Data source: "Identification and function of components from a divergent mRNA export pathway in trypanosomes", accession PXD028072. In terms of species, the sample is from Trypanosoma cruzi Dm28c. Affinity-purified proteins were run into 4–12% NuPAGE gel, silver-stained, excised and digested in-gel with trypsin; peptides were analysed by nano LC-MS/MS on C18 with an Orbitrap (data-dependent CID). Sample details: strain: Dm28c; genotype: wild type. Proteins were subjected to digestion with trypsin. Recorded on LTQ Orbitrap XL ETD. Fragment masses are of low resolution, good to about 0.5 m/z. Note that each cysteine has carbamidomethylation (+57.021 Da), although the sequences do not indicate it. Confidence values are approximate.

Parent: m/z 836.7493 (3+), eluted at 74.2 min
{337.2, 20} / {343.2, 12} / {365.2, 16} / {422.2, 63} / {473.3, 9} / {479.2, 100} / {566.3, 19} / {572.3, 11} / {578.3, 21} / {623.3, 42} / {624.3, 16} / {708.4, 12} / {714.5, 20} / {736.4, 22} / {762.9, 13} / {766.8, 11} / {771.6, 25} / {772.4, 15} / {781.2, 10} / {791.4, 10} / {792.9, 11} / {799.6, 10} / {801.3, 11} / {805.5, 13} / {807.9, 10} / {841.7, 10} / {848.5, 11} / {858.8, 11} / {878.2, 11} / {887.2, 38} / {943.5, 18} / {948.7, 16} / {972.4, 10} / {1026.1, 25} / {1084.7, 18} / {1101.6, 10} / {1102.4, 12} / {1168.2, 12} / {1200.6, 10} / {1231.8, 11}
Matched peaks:
ion	m/z
y4	566.3
y5	623.3
y6	736.4
y8	948.7
y15^2	805.5
b8	771.6
b17^2	781.2
b19^2	887.2
b20^2	943.5
b21^2	972.4
b23^2	1102.4
b19-H2O^2	878.2
y5 13C	624.3
b8 13C	772.4
Best candidate: AATAIDDIAGDGTTSTVLVIGEMMR [0.90]
Modified residues: none | Molecular formula: C104H178N28O39S2 | Bond coverage: 7 of 24 | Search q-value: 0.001 | Protein match: Chaperonin alpha subunit (TCDM_04101, V5B209) | Protein positions: 57-81 | Species: Trypanosoma cruzi | Measured neutral mass: 2507.226 Da | Order not fixed by the main ion series: A1-I8, A9-G10, D11-V17, L18-V19, E22-M23, M24-R25